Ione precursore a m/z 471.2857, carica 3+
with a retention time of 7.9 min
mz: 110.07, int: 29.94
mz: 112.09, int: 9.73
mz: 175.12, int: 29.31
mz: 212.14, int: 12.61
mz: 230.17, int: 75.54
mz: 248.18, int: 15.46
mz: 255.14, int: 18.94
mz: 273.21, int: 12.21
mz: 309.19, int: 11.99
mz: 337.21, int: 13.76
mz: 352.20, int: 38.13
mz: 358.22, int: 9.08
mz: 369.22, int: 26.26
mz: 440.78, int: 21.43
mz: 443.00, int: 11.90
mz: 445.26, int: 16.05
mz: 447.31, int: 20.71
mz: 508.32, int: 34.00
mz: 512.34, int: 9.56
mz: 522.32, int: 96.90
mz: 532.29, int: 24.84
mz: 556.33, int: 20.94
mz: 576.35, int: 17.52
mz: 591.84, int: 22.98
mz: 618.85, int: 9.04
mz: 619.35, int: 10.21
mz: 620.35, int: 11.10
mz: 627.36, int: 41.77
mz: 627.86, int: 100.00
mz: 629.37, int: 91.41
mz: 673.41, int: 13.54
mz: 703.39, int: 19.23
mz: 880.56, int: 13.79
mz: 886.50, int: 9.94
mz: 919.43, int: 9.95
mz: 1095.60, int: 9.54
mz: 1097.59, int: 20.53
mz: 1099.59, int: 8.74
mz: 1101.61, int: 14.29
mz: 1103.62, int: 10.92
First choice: (+229.16)-AGSSPGK(+229.16)PPR
Estimated probability: 0.99
Lower-ranked matches: none in contention
Chemical formula: C56[13C]8H108N16[15N]2O17
Theoretical neutral mass: 1410.8349 Da
Mass error: +0.3 ppm
Share of listed intensity explained: 42%
Bonds covered: 5 of 9
Protein's organism: Homo sapiens
Observed mass: 1410.835 Da
Cleavage: one end was not made by the enzyme
What each peak is:
175.12: y1
369.22: y3
880.56: y6
440.78: y6²⁺
556.33: y9²⁺
445.26: b3
532.29: b4
522.32: b7²⁺
255.14: y2-NH3
352.20: y3-NH3
273.21: a1
512.34: int(PGK(+229.16))
112.09: immonium R-NH3
230.17: tag ion

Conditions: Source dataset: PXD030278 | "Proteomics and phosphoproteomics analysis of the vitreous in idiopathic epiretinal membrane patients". Species of origin: Homo sapiens. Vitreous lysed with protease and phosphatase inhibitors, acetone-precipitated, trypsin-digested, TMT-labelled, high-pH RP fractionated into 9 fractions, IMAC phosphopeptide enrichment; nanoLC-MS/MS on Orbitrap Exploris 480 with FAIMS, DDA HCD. The protease here was trypsin. Tandem mass spectra were obtained on Orbitrap Exploris 480 by means of HCD fragmentation.